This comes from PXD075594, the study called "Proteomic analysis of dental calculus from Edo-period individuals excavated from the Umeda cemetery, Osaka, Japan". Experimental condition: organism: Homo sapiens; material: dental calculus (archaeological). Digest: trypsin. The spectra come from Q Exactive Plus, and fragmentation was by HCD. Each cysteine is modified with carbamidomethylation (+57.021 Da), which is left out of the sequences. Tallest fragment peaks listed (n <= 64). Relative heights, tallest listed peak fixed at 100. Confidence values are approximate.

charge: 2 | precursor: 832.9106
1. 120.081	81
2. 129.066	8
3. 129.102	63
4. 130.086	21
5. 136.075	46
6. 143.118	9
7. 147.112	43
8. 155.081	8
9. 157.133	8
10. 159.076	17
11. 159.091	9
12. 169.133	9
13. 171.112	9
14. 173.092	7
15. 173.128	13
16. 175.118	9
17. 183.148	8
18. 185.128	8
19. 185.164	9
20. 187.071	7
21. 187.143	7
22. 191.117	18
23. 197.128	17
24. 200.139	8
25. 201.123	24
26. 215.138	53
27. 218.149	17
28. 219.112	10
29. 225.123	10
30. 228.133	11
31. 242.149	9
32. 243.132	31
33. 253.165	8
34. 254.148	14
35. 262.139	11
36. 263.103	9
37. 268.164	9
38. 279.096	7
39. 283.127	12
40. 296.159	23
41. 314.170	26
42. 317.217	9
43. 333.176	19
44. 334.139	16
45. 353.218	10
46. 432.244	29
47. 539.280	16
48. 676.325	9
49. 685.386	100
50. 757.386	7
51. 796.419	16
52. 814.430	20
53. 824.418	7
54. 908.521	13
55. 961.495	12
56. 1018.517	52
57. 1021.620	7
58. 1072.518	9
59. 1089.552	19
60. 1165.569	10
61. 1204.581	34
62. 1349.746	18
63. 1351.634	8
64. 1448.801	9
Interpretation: Q[Deamidated]IAFN[Deamidated]AGFEPGVVADK (confident)
PTMs: deamidation on Q1 and deamidation on N5 | Theoretical neutral mass: 1663.8094 Da | Precursor mass error: -1.6 ppm | Bond coverage: 12 of 15 | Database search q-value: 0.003 | Measured neutral mass: 1663.807 Da
Peak assignments: 120.081 -> F immonium, 129.066 -> AG internal, 129.102 -> y1-H2O, 130.086 -> y1-NH3, 143.118 -> VA-CO internal, 147.112 -> y1, 155.081 -> PG internal, 157.133 -> IA-CO internal, 159.076 -> N[Deamidated]A-CO internal, 171.112 -> VA internal, 185.128 -> IA internal, 187.071 -> N[Deamidated]A internal, 191.117 -> AF-CO internal, 215.138 -> a2, 219.112 -> AF internal, 225.123 -> b2-H2O, 243.132 -> b2, 254.148 -> PGV internal, 262.139 -> y2, 263.103 -> FN[Deamidated] internal, 296.159 -> b3-H2O, 314.170 -> b3, 333.176 -> y3, 334.139 -> AFN[Deamidated] internal, 353.218 -> PGVV internal, 432.244 -> y4, 539.280 -> PGVVAD internal, 676.325 -> y13++, 685.386 -> y7, 796.419 -> y8-H2O, 814.430 -> y8, 961.495 -> y9, 1018.517 -> y10, 1072.518 -> y11-NH3, 1089.552 -> y11, 1204.581 -> y12